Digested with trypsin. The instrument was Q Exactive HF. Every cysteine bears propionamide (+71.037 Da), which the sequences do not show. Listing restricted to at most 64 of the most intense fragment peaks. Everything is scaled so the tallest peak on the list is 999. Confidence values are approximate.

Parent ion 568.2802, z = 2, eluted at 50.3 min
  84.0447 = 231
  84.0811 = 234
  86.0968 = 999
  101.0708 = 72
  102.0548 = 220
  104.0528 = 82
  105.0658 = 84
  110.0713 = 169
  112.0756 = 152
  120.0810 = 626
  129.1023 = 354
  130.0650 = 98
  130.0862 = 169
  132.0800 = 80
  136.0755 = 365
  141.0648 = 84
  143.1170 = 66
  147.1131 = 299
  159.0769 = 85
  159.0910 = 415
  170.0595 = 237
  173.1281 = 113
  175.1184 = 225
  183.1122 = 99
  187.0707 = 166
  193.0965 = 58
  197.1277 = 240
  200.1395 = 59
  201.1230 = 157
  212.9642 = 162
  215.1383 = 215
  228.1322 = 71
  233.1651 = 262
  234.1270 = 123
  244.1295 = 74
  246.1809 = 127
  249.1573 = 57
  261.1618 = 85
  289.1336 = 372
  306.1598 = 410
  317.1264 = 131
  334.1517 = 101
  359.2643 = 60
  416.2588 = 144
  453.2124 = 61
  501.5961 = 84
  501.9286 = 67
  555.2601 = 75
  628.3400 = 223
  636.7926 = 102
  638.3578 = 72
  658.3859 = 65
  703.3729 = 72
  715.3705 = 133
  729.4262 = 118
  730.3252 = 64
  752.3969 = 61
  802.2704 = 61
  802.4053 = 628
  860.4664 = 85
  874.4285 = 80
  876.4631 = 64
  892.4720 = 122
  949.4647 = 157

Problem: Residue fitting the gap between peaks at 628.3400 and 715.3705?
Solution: gap=87.0305; residue=serine (S); residue mass=87.0320

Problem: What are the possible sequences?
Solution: {"WFSSPDLQR": 0.99}

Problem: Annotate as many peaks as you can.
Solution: 86.10: Imm-L/I, 802.41: y7, 120.08: Imm-F, 159.09: Imm-W, 306.16: a2, 84.04: Imm-Q-NH3, 175.12: y1, 628.34: y5, 949.46: y8, 416.26: y3, 715.37: y6, 334.15: b2, 101.07: Imm-Q